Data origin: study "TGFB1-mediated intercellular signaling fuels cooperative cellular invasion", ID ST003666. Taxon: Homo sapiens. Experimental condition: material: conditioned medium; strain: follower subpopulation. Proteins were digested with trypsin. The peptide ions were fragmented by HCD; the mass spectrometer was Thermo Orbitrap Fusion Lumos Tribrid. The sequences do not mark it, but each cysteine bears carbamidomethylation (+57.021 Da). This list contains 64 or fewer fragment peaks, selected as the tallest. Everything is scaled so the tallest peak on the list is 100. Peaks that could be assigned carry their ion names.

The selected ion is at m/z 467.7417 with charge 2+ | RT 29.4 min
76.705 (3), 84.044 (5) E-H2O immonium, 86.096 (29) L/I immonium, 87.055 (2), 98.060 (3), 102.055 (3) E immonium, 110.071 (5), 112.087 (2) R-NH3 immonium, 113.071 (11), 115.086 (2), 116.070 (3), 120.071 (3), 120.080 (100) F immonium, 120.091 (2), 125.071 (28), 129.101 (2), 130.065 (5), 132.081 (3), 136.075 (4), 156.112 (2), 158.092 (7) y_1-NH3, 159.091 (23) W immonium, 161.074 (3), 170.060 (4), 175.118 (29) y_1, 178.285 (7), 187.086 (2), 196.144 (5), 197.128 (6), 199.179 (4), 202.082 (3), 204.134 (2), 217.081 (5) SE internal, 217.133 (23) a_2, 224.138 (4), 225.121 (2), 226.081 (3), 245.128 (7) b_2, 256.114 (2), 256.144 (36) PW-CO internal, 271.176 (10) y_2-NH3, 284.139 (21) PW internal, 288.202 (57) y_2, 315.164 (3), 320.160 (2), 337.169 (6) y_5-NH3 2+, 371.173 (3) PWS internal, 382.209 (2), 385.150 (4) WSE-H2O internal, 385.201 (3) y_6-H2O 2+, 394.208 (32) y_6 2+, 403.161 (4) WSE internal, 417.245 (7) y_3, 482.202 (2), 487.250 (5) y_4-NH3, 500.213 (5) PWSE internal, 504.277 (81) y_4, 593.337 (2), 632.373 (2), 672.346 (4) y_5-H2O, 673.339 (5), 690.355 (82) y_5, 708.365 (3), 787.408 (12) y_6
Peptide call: FPWSEIR, firm, 99%
Modified residues: none
Formula: C45H63N11O11
Matched intensity: 81%
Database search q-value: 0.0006
Measured neutral mass: 933.469 Da
Cleavage: one end was not made by the enzyme
Order taken from the database: none